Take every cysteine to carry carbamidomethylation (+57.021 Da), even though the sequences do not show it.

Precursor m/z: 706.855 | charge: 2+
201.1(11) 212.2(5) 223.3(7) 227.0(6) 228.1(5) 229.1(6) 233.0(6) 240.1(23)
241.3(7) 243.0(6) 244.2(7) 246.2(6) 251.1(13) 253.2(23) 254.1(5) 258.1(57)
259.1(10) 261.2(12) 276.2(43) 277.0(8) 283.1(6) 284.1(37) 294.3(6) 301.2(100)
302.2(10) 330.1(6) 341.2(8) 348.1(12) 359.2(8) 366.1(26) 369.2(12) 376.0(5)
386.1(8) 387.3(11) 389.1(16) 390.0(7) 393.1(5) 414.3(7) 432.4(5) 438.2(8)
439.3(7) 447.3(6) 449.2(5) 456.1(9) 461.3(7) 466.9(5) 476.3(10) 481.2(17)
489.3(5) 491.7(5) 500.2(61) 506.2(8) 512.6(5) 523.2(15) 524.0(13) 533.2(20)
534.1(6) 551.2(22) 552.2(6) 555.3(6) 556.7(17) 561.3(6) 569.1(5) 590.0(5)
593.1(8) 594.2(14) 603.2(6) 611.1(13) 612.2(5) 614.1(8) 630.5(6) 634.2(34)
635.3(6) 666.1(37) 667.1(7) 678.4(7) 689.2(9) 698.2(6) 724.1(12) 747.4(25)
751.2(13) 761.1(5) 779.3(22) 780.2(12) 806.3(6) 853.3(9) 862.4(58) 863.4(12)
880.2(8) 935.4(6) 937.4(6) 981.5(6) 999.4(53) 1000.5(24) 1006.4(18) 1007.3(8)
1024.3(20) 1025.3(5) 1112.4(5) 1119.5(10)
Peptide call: GQDIHDITGSIEK
Probability: 0.99
Runners-up: nothing close
Mods: none | Elemental formula: C59H97N17O23 | Monoisotopic mass: 1411.6943 Da | Bond coverage: 8 of 12 | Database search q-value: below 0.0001 | Source protein: Uncharacterized N-acetyltransferase YesJ (yesJ, O31513) | Precursor neutral mass: 1411.695 Da | Order taken from the database: G1-D3, T8-G9, E12-K13
Annotation:
m/z 276.2: y2
m/z 283.1: b3-18
m/z 284.1: b3-17
m/z 301.2: b3
m/z 386.1: a4
m/z 389.1: y3
m/z 476.3: y4
m/z 500.2: y9^2
m/z 523.2: a5
m/z 533.2: b5-18 or y5
m/z 551.2: b5
m/z 552.2: b5 13C
m/z 556.7: y10^2
m/z 634.2: y6
m/z 635.3: y6 13C
m/z 666.1: b6
m/z 667.1: b6 13C
m/z 747.4: y7
m/z 779.3: b7
m/z 780.2: b7 13C
m/z 862.4: y8
m/z 937.4: b9
m/z 981.5: y9-18
m/z 999.4: y9
m/z 1000.5: y9 13C
m/z 1006.4: b10-18
m/z 1024.3: b10
m/z 1025.3: b10 13C
m/z 1112.4: y10
m/z 1119.5: b11-18

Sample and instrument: This sample is of Bacillus subtilis subsp. subtilis NCIB 3610 = ATCC 6051 = DSM 10 origin. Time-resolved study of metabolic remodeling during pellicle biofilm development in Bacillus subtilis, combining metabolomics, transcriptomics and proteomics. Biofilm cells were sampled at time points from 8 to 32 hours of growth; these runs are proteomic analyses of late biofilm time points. Recorded for this sample: strain: NCIB 3610; material: pellicle biofilm cells; time: 32 h. The digestion used trypsin. Fragmentation | HCD. MS2 resolution: low (0.5 m/z tolerance).